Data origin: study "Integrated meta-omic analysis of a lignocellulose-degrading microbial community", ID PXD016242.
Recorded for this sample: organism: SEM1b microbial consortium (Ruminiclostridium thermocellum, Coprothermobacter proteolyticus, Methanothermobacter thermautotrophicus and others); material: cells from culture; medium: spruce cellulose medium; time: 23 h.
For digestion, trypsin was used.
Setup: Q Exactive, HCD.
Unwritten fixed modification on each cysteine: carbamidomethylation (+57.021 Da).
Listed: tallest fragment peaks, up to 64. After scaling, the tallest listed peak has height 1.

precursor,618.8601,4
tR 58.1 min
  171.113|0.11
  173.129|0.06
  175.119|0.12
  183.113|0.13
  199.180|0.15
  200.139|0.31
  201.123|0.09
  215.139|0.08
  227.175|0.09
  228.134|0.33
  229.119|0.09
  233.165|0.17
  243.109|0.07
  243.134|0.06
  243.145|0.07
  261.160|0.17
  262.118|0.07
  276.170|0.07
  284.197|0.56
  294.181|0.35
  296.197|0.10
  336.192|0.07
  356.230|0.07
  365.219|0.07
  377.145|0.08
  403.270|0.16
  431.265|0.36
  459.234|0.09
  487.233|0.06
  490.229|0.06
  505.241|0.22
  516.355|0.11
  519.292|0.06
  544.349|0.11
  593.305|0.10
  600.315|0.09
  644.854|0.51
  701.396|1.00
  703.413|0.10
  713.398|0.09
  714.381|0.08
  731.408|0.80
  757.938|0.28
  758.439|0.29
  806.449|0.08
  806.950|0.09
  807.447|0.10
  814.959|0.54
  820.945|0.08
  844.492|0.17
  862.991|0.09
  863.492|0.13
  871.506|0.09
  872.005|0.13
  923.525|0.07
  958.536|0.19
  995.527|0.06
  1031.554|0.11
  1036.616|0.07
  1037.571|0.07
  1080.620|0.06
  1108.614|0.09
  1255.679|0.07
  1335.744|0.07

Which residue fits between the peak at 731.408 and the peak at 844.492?
For a gap of 113.084, the match is leucine or isoleucine (L/I), with residue mass 113.084.

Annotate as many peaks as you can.
183.113: y3++ | 199.180: internal LL-CO | 200.139: internal LN-CO | 201.123: internal DL-CO | 215.139: internal IT | 227.175: internal LL | 228.134: internal LN | 229.119: internal DL | 243.134: internal LE | 243.145: b2 | 262.118: internal NF | 276.170: y2-H2O | 294.181: y2 | 365.219: y3 | 377.145: internal NFD | 487.233: b4-H2O | 490.229: internal NFDL | 505.241: b4 | 593.305: y5 | 600.315: b5-H2O | 644.854: y11++ | 701.396: y12++ | 703.413: a6 | 713.398: b6-H2O | 714.381: b6-NH3 | 731.408: b6 | 757.938: y13++ | 758.439: y13++ M+1 | 806.449: y14-NH3++ | 806.950: y14-NH3++ M+1 | 807.447: y14-NH3++ M+2 | 814.959: y14++ | 844.492: b7 | 862.991: y15-NH3++ | 863.492: y15-NH3++ M+1 | 871.506: y15++ | 872.005: y15++ M+1 | 958.536: b8 | 1031.554: y9

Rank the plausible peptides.
KNFDLLLNIITRPVLENNAFK - good, 90%

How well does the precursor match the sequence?
From the calculated m/z, 618.8548, an error of +8.6 ppm follows.